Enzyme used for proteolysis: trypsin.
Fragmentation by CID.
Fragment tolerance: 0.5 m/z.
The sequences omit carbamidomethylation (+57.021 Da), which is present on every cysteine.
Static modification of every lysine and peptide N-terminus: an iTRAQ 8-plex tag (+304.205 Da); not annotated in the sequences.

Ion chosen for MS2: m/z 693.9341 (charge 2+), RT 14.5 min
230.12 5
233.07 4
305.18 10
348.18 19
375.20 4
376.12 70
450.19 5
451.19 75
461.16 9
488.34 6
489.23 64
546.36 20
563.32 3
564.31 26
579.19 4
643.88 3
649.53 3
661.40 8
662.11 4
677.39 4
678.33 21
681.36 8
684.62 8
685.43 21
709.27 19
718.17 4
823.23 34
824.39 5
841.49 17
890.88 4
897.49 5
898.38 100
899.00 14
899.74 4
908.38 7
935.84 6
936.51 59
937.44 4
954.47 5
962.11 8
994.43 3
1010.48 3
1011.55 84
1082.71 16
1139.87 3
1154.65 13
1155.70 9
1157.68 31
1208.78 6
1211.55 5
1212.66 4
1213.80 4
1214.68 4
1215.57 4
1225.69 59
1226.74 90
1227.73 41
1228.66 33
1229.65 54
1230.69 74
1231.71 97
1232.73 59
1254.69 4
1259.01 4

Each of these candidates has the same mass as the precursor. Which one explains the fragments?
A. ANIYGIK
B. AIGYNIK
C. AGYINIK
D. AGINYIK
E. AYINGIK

B; AIGYNIK. The counts of b and y ions that match are 7 for A, 13 for B, 9 for C, 9 for D and 6 for E.

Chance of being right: 0.99
Peaks accounted for: {"y1+": 451.19, "y2+": 564.31, "y3+": 678.33, "y4+": 841.49, "y5+": 898.38, "y6+": 1011.55, "b1+": 376.12, "b2+": 489.23, "b4+": 709.27, "b5+": 823.23, "b6+": 936.51, "y3-NH3+": 661.40, "y6-NH3+": 994.43, "a1+": 348.18, "a2+": 461.16, "a4+": 681.36, "a6+": 908.38, "b3+ or y2-H2O+": 546.36, "p-H2O++": 684.62, "b6+ isotope": 937.44}